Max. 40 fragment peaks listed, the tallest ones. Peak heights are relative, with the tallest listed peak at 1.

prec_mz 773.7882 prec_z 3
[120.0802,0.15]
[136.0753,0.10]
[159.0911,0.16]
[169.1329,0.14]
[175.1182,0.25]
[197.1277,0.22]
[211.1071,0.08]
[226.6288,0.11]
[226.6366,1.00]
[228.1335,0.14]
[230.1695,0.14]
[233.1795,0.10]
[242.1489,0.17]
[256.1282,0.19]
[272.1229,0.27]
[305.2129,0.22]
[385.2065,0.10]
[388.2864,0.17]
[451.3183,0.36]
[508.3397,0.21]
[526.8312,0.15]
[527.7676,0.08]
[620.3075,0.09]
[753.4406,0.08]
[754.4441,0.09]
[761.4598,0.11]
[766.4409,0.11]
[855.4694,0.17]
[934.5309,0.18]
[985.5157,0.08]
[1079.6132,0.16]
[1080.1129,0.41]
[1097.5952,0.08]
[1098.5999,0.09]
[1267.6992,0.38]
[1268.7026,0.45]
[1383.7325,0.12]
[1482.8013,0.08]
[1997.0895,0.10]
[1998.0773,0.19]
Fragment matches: 175.1182 y1 +R, 855.4694 y7, 1097.5952 y9 +LE, 1267.6992 y11 +GL, 526.8312 b4^2, 761.4598 b9^2, 120.0802 imm(F), 136.0753 imm(Y), 305.2129 intact tag, 1098.5999 y9 iso1, 1268.7026 y11 iso1
Leading candidate: [TMTpro]-TK[TMTpro]VDGLLEGLTYVFR (very likely)
Modified residues: a TMTpro tag on the N-terminus and a TMTpro tag on K2
Chemical formula: C95[13C]14H177N21[15N]4O29
Precursor mass error: -2.9 ppm
Bonds covered: 5 of 14
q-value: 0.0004
Precursor neutral mass: 2318.343 Da
Order taken from the database: T1-D4, G5-L6, L7-E8, L10-F14

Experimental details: Sample from Mus musculus. Conditions of this sample: run type: fraction series; material: soleus muscle; fraction: 54. Digested with trypsin. Peptides were fragmented with HCD and the spectra were recorded on Orbitrap Exploris 480.